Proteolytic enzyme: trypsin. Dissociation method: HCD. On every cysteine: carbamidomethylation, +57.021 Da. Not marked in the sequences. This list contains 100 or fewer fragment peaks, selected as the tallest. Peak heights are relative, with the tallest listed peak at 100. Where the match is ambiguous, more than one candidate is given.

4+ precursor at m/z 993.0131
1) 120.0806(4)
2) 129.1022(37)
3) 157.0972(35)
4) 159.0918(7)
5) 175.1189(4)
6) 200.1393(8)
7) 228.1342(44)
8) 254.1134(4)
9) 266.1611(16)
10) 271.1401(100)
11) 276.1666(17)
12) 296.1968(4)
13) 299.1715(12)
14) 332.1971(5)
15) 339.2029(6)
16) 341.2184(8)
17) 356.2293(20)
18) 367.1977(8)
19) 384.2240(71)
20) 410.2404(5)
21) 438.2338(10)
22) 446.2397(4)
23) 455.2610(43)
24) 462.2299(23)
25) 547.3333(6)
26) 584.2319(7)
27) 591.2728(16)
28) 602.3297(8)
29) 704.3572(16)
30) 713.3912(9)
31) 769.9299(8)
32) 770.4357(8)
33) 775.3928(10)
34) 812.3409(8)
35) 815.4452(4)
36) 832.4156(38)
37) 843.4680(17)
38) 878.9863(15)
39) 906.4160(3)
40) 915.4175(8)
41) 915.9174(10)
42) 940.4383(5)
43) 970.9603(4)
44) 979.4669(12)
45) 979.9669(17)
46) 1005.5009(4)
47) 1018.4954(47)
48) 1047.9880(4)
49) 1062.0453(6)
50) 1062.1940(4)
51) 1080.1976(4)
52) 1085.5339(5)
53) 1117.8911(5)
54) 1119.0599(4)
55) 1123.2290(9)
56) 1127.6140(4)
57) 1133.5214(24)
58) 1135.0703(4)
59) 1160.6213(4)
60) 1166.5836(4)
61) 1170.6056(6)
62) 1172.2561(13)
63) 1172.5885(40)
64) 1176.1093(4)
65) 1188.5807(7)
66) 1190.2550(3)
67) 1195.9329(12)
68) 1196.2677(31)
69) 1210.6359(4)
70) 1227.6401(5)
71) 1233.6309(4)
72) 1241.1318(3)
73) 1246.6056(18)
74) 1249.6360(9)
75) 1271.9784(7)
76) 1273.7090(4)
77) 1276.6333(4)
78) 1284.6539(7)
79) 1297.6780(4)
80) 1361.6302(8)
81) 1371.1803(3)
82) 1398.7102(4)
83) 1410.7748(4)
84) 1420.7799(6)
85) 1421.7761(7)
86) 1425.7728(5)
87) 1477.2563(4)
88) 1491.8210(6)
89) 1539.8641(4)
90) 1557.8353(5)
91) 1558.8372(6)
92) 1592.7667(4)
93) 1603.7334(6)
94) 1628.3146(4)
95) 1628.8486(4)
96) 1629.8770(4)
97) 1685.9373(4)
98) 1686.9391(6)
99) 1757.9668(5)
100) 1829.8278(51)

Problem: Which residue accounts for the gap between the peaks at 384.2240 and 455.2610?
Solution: The interval measures 71.0370 and matches alanine (A), residue mass 71.0371.

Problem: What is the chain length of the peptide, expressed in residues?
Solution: It contains 34 residues.

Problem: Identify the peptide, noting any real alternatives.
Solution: (carb)-LNLAFIANLFNRYPALHKPENQDIDWGALEGETR
Estimated confidence: very high

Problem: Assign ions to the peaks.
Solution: 120.0806 -> imm(F) | 129.1022 -> a1 | 157.0972 -> b1 | 159.0918 -> imm(W) | 175.1189 -> y1 | 200.1393 -> NL-CO internal | 228.1342 -> NL internal | 254.1134 -> b2-NH3 | 266.1611 -> HK internal | 271.1401 -> b2 | 276.1666 -> y2 | 299.1715 -> NLA internal | 332.1971 -> LAF internal | 356.2293 -> a3 | 367.1977 -> b3-NH3 | 384.2240 -> b3 | 438.2338 -> b4-NH3 | 446.2397 -> NLAF internal | 455.2610 -> b4 | 462.2299 -> y4 | 547.3333 -> PALHK internal | 584.2319 -> PENQD internal | 591.2728 -> y5 | 602.3297 -> b5 | 704.3572 -> y6 | 775.3928 -> y7 | 832.4156 -> y8 | 906.4160 -> y16-H2O^2 | 915.4175 -> y16^2 | 915.9174 -> y16^2 M+1 | 970.9603 -> y17-NH3^2 | 979.4669 -> y17^2 | 979.9669 -> y17^2 M+1 | 1018.4954 -> y9 | 1047.9880 -> y18^2 | 1085.5339 -> y28^3 | 1123.2290 -> y29^3 | 1133.5214 -> y10 | 1172.2561 -> y30^3 | 1172.5885 -> y30^3 M+1 | 1188.5807 -> y21^2 | 1195.9329 -> y31^3 | 1196.2677 -> y31^3 M+1 | 1233.6309 -> y32^3 | 1246.6056 -> y11 | 1361.6302 -> y12 | 1603.7334 -> y14 | 1829.8278 -> y16

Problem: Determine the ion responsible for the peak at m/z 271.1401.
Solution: The signal at m/z 271.1401 is annotated b2: the first 2 residues (LN), charge 1+.

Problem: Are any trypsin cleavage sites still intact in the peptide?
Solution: 1 missed, following R12.